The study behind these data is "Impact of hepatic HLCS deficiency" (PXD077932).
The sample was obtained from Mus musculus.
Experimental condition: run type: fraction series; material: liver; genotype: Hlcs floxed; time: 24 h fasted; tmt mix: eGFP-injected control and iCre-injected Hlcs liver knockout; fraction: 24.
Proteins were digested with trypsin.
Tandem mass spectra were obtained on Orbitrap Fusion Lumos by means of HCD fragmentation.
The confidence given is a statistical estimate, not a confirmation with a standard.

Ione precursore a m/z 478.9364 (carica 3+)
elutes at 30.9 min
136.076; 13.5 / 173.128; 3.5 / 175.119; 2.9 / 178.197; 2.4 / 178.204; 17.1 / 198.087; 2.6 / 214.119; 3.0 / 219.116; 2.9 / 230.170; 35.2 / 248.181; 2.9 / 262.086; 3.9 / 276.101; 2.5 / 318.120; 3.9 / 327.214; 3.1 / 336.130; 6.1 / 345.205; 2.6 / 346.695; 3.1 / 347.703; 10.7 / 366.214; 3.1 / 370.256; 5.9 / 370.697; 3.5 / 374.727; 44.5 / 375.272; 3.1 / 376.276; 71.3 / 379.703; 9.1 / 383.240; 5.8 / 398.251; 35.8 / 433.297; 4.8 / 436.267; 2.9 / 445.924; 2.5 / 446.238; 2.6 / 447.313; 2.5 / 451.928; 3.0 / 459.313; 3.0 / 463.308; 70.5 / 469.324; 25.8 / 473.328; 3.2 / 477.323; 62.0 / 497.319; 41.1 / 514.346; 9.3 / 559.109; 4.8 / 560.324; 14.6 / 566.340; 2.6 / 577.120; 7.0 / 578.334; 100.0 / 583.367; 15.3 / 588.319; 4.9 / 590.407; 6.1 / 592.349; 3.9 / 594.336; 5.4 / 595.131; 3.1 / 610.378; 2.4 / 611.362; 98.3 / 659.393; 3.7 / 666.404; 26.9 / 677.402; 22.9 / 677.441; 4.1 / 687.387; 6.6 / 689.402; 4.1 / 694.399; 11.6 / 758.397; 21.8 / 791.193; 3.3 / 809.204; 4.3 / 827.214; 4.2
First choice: RGLAVNM[+15.9949]VDSK[+229.1629]
Match confidence: almost certain
PTMs: oxidation on M7 and a TMT 6/10/11-plex tag on K11 | Formula: C57[13C]4H108N17[15N]O19S | Precursor error: +0.7 ppm | Matched intensity: 65% | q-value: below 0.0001
Fragment matches: 578.334 is y3, 611.362 is b6, 376.276 is y1, 463.308 is y2, 497.319 is b5, 398.251 is b4, 230.170 is whole tag, 469.324 is a5, 677.402 is y4, 758.397 is b7, 583.367 is a6, 560.324 is y3-18, 694.399 is b7-64, 379.703 is b7(2+), 370.256 is a4, 594.336 is b6-17, 262.086 is int NM[+15.9949], 659.393 is y4-18, 370.697 is b7-18(2+), 327.214 is b3, 214.119 is int VN